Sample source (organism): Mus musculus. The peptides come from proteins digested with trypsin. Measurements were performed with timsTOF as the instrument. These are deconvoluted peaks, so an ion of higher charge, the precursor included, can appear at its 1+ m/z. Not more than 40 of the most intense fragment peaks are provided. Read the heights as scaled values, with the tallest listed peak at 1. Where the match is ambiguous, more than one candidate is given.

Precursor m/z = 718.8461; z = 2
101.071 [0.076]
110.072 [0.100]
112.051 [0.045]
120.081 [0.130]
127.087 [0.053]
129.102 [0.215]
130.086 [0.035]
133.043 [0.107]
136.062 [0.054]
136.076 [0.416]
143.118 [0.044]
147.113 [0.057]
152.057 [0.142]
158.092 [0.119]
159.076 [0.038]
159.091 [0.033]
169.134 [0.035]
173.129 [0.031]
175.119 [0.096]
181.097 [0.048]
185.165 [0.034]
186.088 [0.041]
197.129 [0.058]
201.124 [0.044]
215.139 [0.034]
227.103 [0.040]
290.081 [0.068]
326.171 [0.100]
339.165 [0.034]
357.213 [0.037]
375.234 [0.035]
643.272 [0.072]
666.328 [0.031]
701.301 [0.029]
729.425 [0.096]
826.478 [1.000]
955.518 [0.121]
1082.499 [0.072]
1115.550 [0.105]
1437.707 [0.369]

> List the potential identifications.
TGYC(cam)EPPTGVSLR (99%)

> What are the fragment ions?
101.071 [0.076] unassigned
110.072 [0.100] unassigned
112.051 [0.045] unassigned
120.081 [0.130] unassigned
127.087 [0.053] unassigned
129.102 [0.215] unassigned
130.086 [0.035] unassigned
133.043 [0.107] imm C(cam)
136.062 [0.054] unassigned
136.076 [0.416] imm Y
143.118 [0.044] unassigned
147.113 [0.057] unassigned
152.057 [0.142] unassigned
158.092 [0.119] y(1)-NH3
159.076 [0.038] b(2)
159.091 [0.033] unassigned
169.134 [0.035] unassigned
173.129 [0.031] internal SL-CO
175.119 [0.096] y(1)
181.097 [0.048] unassigned
185.165 [0.034] unassigned
186.088 [0.041] unassigned
197.129 [0.058] unassigned
201.124 [0.044] internal SL
215.139 [0.034] unassigned
227.103 [0.040] internal EP
290.081 [0.068] internal C(cam)E
326.171 [0.100] unassigned
339.165 [0.034] unassigned
357.213 [0.037] internal GVSL
375.234 [0.035] y(3)
643.272 [0.072] unassigned
666.328 [0.031] unassigned
701.301 [0.029] unassigned
729.425 [0.096] y(7)
826.478 [1.000] y(8)
955.518 [0.121] y(9)
1082.499 [0.072] unassigned
1115.550 [0.105] y(10)
1437.707 [0.369] unassigned

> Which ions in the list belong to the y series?
y1, y3, y7, y8, y9 and y10.

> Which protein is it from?
Cytochrome c1, heme protein, mitochondrial (Cyc1, Q9D0M3), residues 216 to 228.

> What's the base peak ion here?
You are looking at y(8) at m/z 826.478, which corresponds to the last 8 residues (PPTGVSLR), charge 1+.

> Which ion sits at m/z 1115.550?
At m/z 1115.550: y(10), corresponding to the last 10 residues (CEPPTGVSLR), charge 1+.